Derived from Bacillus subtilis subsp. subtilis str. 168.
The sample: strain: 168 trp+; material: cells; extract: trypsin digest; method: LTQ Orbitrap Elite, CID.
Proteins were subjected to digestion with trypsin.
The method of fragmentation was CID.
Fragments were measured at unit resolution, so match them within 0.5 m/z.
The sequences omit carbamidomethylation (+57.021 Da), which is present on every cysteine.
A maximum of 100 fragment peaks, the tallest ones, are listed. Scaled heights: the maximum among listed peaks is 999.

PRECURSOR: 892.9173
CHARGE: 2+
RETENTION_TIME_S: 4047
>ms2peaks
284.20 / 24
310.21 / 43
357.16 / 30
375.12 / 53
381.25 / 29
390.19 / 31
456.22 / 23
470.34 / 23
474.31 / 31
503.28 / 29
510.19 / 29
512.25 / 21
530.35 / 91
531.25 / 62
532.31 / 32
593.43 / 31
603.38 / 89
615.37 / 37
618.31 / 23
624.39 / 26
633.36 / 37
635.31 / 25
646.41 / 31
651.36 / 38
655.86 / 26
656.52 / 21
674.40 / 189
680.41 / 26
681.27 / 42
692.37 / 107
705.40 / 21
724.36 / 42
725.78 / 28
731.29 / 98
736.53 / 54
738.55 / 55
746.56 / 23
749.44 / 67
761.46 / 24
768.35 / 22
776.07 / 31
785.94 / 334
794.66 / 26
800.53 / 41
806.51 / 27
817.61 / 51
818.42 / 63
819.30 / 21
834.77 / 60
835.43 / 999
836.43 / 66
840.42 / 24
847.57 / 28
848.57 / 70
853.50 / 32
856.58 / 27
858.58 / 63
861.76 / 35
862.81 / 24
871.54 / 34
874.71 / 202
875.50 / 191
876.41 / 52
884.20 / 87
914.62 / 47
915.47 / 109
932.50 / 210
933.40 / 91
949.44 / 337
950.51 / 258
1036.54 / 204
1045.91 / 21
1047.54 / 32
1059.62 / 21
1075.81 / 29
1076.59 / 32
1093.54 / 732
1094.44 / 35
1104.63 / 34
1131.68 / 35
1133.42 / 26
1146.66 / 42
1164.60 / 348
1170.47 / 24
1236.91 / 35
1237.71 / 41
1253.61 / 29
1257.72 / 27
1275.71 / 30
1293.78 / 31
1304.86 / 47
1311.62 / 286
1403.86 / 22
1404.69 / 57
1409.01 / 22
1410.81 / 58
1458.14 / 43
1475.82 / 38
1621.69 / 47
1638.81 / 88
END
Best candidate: TICVFAGSNPGGNEAYK, secure, 99%
PTMs: only the fixed ones; Formula: C77H117N21O26S; Precursor error: +0.1 ppm; Explained intensity: 64%; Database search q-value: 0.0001; Residues the ladder does not order: T1-I2
Ion assignments: {"310.21": "y2", "357.16": "b3-18", "375.12": "b3", "381.25": "y3", "456.22": "b4-18", "474.31": "b4", "593.43": "a5", "603.38": "b5-18", "624.39": "y5", "674.40": "b6-18", "692.37": "b6", "731.29": "b7-18", "749.44": "b7", "785.94": "y15^2", "835.43": "y8", "884.20": "prec-18^2", "932.50": "b9-18 or y9-17", "949.44": "y9", "950.51": "b9", "1036.54": "y10", "1047.54": "b10", "1093.54": "y11", "1094.44": "y11+i", "1104.63": "b11", "1146.66": "y12-18", "1164.60": "y12", "1275.71": "b13", "1311.62": "y13", "1404.69": "b14", "1410.81": "y14", "1475.82": "b15", "1621.69": "b16-17", "1638.81": "b16"}